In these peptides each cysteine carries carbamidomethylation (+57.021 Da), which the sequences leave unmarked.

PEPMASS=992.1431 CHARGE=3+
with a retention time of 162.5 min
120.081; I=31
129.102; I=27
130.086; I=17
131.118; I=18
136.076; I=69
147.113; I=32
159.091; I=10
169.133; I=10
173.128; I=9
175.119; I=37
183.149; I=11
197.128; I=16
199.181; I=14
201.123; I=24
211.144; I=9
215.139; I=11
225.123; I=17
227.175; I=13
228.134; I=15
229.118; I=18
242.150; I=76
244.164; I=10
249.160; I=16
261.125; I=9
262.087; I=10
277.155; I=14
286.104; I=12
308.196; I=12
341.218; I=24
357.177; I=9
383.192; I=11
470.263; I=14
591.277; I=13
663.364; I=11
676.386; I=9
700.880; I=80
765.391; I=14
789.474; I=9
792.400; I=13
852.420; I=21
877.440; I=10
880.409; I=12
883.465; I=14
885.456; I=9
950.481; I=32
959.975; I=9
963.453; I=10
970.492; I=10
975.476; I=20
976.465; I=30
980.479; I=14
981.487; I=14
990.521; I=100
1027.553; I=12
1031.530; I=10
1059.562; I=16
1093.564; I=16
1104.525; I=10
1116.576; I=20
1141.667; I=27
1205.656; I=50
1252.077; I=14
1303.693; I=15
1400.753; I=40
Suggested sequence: YLAGADPSTVEM(+15.99)CYPPIIQSGGNYNLK (fairly confident, 90%)
Mass error: +6.3 ppm
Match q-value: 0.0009
Observed mass: 2973.407 Da
Order taken from the database: Y1-L2, A3-D6, P7-V10, M12-Y14, P16-I17, G21-L26
Assigned peaks: 147.11 y1, 765.39 y7, 852.42 y8, 980.48 y9, 1093.56 y10, 1303.69 y12, 1400.75 y13, 700.88 y13++, 277.16 b2, 591.28 b6, 975.48 b10, 1104.53 b11, 129.10 y1-H2O, 130.09 y1-NH3, 963.45 y9-NH3, 249.16 a2, 242.15 int LAG, 308.20 int PPI, 136.08 imm. Y, 981.49 y9 M+1

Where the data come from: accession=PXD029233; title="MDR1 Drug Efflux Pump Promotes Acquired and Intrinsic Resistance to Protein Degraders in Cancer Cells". The origin of the sample is Homo sapiens. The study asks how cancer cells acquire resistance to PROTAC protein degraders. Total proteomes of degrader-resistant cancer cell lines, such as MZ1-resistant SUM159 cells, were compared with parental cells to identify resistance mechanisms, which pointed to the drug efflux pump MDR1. Recorded for this sample: strain: SUM159; material: cancer cells; resistance: MZ1-resistant; extract: total proteome. Digestion of the proteins employed trypsin. Ion dissociation was performed by HCD.